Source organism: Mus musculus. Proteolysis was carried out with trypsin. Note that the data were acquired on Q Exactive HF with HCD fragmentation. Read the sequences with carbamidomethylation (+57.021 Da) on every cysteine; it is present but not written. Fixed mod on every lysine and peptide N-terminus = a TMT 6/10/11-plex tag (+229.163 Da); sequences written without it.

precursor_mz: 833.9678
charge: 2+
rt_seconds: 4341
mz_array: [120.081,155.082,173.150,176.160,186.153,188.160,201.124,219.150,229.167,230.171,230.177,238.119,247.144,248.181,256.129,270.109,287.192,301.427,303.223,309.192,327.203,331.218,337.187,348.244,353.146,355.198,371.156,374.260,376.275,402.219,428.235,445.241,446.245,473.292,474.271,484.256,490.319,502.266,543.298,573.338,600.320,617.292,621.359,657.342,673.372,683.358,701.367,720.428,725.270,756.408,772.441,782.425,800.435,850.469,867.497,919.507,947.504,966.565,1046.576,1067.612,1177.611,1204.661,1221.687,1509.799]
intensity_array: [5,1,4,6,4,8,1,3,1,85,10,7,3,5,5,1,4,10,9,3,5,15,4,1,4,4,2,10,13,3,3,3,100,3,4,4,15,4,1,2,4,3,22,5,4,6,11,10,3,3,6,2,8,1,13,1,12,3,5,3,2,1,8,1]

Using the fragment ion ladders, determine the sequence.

At charge 2+, a precursor m/z of 833.9678 gives a neutral mass of 1665.921 Da.

y ions in order from the C-terminus, measured from water plus a proton (19.018):
y1 376.275: +357.257 = K(+229.16)
y2 490.319: +114.044 = N
y3 621.359: +131.040 = M
y4 720.428: +99.069 = V
y5 867.497: +147.069 = F
y6 966.565: +99.068 = V
y7 1067.612: +101.047 = T
y9 1221.687: +154.075 = a gap that could be G + P
From the final y ion to the whole peptide (MH+): 445.24 = a gap that could be D + T, or E + S, after taking off the terminal +229.16

With a proton (1.007) as the starting point, the b ladder from the N-terminus reads:
b1 331.218: +330.211 = T with the terminal +229.16
b2 446.245: +115.027 = D
b3 543.298: +97.053 = P
b4 600.320: +57.022 = G
b5 701.367: +101.047 = T
b6 800.435: +99.068 = V
b7 947.504: +147.069 = F
b8 1046.576: +99.072 = V
b9 1177.611: +131.035 = M
Gap between the last b ion and the whole peptide (MH+, less water): 471.31 = a gap that could be K(+229.16) + N

Peptide match TDPGTVFVMNK; calc. mass 1665.917 Da.

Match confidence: confident
Fragment annotation:
- F immonium, 120.081
- PG internal, 155.082
- TV internal, 201.124
- VF-CO internal, 219.150
- cleaved tag, 230.171
- PGT-H2O internal, 238.119
- VF internal, 247.144
- PGT internal, 256.129
- DPG internal, 270.109
- a1, 303.223
- b1, 331.218
- PGTV internal, 355.198
- DPGT internal, 371.156
- y1, 376.275
- b2-H2O, 428.235
- b2, 446.245
- y2-NH3, 473.292
- y2, 490.319
- PGTVF internal, 502.266
- b3, 543.298
- b4, 600.320
- y3, 621.359
- a5, 673.372
- b5-H2O, 683.358
- b5, 701.367
- y4, 720.428
- a6, 772.441
- b6-H2O, 782.425
- b6, 800.435
- y5-NH3, 850.469
- y5, 867.497
- a7, 919.507
- b7, 947.504
- y6, 966.565
- b8, 1046.576
- y7, 1067.612
- b9, 1177.611
- y9-NH3, 1204.661
- y9, 1221.687